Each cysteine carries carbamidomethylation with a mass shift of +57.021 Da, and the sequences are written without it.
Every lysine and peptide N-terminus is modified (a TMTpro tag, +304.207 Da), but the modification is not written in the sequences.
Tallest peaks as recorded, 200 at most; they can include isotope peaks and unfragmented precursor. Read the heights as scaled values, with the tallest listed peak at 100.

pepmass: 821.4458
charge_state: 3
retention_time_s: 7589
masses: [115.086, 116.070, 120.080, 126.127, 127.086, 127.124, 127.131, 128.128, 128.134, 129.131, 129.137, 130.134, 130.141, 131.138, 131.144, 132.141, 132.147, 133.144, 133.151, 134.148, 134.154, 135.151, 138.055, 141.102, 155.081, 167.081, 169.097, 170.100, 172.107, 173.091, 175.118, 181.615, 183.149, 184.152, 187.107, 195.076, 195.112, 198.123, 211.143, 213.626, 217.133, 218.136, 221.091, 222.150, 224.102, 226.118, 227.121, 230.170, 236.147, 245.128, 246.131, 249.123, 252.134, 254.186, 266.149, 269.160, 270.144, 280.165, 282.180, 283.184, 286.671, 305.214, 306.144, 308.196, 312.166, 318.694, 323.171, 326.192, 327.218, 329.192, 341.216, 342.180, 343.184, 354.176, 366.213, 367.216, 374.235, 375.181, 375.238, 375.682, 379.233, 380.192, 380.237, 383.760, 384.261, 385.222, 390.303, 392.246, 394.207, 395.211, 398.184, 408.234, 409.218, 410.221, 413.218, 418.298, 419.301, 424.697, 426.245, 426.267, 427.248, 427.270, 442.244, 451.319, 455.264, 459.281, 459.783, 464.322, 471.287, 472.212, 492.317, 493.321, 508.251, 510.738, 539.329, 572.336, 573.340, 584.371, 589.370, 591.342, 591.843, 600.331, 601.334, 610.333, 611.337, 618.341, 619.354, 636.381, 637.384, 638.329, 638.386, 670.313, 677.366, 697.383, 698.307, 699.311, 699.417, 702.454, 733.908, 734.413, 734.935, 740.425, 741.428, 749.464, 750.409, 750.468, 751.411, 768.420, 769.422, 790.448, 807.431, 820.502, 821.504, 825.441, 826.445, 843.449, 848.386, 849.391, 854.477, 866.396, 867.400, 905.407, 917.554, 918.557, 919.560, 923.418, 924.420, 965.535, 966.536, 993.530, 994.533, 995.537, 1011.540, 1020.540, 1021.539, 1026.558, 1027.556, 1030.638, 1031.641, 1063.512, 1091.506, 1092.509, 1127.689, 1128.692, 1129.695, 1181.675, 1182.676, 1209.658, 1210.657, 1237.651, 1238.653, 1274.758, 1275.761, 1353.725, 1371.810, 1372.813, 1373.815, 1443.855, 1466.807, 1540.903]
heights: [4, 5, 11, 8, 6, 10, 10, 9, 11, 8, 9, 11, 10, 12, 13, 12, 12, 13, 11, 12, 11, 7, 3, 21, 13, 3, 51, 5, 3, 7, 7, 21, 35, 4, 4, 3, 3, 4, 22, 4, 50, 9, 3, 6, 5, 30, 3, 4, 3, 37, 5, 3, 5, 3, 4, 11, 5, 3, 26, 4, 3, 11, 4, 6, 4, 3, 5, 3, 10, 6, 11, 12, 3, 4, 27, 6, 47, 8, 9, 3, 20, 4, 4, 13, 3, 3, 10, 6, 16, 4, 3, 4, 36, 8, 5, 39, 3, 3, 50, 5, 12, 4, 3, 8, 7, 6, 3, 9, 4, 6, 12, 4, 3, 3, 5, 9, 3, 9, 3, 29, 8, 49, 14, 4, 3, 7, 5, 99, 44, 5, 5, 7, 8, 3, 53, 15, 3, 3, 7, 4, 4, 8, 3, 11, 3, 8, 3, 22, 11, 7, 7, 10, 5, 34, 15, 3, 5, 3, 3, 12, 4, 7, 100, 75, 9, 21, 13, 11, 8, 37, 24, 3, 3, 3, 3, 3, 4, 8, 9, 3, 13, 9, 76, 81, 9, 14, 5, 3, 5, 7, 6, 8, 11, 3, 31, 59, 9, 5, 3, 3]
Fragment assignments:
immonium F	120.080
reporter	126.127
int. GP-CO	127.086
reporter	127.124
reporter	127.131
reporter	128.128
reporter	128.134
reporter	129.131
reporter	129.137
reporter	130.134
reporter	130.141
reporter	131.138
reporter	131.144
reporter	132.141
reporter	132.147
reporter	133.144
reporter	133.151
reporter	134.148
reporter	134.154
reporter	135.151
int. PA-CO	141.102
int. GP	155.081
int. PA	169.097
int. PA 13C	170.100
y1	175.118
int. PL-CO	183.149
int. PL-CO 13C	184.152
int. PP	195.112
int. PL	211.143
y4++	213.626
int. PF-CO	217.133
int. PF-CO 13C	218.136
int. PAG	226.118
int. PAG 13C	227.121
int. PF	245.128
int. PF 13C	246.131
int. PPG	252.134
int. PAP	266.149
int. LPA	282.180
int. LPA 13C	283.184
cleaved tag	305.214
int. PLP	308.196
y3-NH3	312.166
y6++	318.694
int. PAGP	323.171
y3	329.192
int. PFP	342.180
int. PFP 13C	343.184
int. PLPA	379.233
int. PLPA 13C	380.237
int. PAGPA	394.207
int. PAGPA 13C	395.211
y4-H2O	408.234
y4-NH3	409.218
y4-NH3 13C	410.221
int. PAPF	413.218
y4	426.245
y4 13C	427.248
int. PFPL	455.264
y9++	459.281
y9++ 13C	459.783
b2-H3PO4	471.287
b1	472.212
int. PLPAL	492.317
int. PLPAL 13C	493.321
y5	539.329
int. PLPALP	589.370
b3-H3PO4	600.331
b3-H3PO4 13C	601.334
y6-NH3	619.354
y6	636.381
y6 13C	637.384
y6 13C2	638.386
a3	670.313
b4-H3PO4	697.383
b3	698.307
b3 13C	699.311
y7	749.464
y7 13C	750.468
b5-H3PO4	768.420
b5-H3PO4 13C	769.422
y16-NH3++	790.448
b6-H3PO4	825.441
b6-H3PO4 13C	826.445
b5-H2O	848.386
b5-H2O 13C	849.391
b5	866.396
b5 13C	867.400
b6-H2O	905.407
y9	917.554
y9 13C	918.557
y9 13C2	919.560
b6	923.418
b6 13C	924.420
b8-H3PO4	993.530
b8-H3PO4 13C	994.533
b8-H3PO4 13C2	995.537
y10	1030.638
y10 13C	1031.641
a8	1063.512
b8	1091.506
b8 13C	1092.509
y11	1127.689
y11 13C	1128.692
y11 13C2	1129.695
b10-H3PO4	1237.651
b10-H3PO4 13C	1238.653
y12	1274.758
y12 13C	1275.761
y13	1371.810
Interpretation: S(ph)PEPAGPAPFPLPALPLPPGR [confident, 99%]
Mods: phosphorylation on S1
Formula: C107[13C]7H178N25[15N]2O31P
Monoisotopic mass: 2461.3095 Da
Mass error: +2.5 ppm
Protein's organism: Homo sapiens

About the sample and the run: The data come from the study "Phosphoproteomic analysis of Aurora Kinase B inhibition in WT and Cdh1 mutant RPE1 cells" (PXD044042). Sample origin: Homo sapiens. Recorded for this sample: strain: RPE1; material: cells; tmt mix: wild type and Cdh1 mutant, barasertib and untreated. The protease here was trypsin. Spectra from Orbitrap Eclipse, fragmentation method HCD.